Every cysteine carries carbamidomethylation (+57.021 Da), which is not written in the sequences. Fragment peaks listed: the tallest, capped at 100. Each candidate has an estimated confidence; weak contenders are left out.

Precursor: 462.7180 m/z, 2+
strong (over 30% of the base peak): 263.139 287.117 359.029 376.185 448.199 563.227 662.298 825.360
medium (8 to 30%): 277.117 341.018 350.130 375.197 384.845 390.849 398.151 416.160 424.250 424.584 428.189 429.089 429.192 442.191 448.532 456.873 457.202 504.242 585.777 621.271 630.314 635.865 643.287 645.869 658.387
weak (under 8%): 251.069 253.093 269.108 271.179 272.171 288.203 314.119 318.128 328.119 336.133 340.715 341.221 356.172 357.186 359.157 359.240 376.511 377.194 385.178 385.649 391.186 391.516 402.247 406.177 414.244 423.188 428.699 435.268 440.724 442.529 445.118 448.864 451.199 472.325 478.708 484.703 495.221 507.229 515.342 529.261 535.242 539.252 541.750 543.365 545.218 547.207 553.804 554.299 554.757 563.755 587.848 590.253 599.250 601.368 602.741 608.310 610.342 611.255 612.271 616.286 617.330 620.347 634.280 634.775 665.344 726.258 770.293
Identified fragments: y2 +MH 287.117, y3 +E 416.160, y4 +F 563.227, y5 +V 662.298, y6 +Y 825.360, b2 +VY 263.139, y2-H2O 269.108, y3-H2O 398.151, y4-H2O 545.218, internal-VFE 376.185, internal-VFEM 507.229, internal-YVFE 539.252
Peptide call: VYVFEMH
Estimated probability: 99%
Close rivals: none in contention
Modifications: none | Elemental formula: C44H61N9O11S | Precursor mass error: +0.3 ppm | Share of listed intensity explained: 38% | Source protein: histidine kinase (MXAN_0612, Q1DEP3) | Species: Myxococcus xanthus | Neutral mass: 923.421 Da | Cleavage: one end was not made by the enzyme | Order taken from the database: M6-H7

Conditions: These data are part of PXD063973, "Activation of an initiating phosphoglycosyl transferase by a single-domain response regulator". The sample under study is from Myxococcus xanthus DK 1622. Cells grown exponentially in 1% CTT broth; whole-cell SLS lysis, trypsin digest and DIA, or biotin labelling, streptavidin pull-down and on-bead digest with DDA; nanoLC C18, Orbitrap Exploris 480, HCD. Sample conditions: strain: DK1622 background; material: cells. Proteins were digested with trypsin. The mass spectrometer used was Orbitrap Exploris 480, with HCD as the fragmentation method.